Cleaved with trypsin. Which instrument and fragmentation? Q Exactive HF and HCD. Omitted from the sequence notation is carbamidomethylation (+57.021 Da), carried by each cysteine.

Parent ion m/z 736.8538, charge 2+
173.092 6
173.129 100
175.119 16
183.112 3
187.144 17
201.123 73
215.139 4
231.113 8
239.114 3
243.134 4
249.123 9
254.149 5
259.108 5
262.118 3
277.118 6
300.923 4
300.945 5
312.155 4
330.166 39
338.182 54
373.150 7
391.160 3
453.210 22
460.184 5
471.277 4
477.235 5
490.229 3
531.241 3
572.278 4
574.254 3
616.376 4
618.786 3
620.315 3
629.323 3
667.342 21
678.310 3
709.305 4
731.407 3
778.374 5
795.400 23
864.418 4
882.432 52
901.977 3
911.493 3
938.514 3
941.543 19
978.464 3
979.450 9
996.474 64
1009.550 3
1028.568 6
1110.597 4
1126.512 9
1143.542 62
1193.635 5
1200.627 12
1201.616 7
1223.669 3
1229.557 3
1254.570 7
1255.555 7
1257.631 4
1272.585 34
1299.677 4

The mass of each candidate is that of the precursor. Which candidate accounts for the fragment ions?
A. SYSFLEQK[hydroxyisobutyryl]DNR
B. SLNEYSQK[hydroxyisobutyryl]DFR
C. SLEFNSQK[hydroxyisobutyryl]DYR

C fits best.

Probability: 90%
Interpreted peaks:
ion	m/z
a2	173.13
y1	175.12
b2-18	183.11
b2	201.12
internal LE-28	215.14
internal LE	243.13
internal EF-28	249.12
internal EF-18	259.11
internal FN	262.12
internal EF	277.12
b3-18	312.16
b3	330.17
y2	338.18
internal EFN-18	373.15
internal EFN	391.16
y3	453.21
b4	477.24
y7-17(2+)	490.23
y8(2+)	572.28
b5-17	574.25
y4	667.34
b6	678.31
y5-17	778.37
y5	795.40
y6-18	864.42
y6	882.43
y7-18	978.46
y7-17	979.45
y7	996.47
y8-17	1126.51
y8	1143.54
y9-18	1254.57
y9-17	1255.56
y9	1272.59